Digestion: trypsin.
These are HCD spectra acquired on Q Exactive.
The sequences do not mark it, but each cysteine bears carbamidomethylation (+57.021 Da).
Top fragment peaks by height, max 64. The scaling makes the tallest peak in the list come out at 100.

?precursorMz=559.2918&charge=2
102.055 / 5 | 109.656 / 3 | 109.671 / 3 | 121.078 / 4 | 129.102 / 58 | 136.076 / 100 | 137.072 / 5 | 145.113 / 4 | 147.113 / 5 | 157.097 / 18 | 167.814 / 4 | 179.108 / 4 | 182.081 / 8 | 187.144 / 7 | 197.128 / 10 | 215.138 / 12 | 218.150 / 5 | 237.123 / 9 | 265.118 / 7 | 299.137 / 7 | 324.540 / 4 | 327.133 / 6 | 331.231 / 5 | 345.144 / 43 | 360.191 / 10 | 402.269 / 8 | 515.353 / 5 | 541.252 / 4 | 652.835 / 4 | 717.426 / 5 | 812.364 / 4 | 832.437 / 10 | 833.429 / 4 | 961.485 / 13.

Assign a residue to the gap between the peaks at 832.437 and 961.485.
For a gap of 129.048, the match is glutamate (E), with residue mass 129.043.

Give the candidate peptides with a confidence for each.
  GVEDSDIALAK - secure

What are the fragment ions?
imm. E 102.055; a2 129.102; y1 147.113; b2 157.097; y2 218.150; y3 331.231; y4 402.269; y5 515.353; y8 832.437; y9 961.485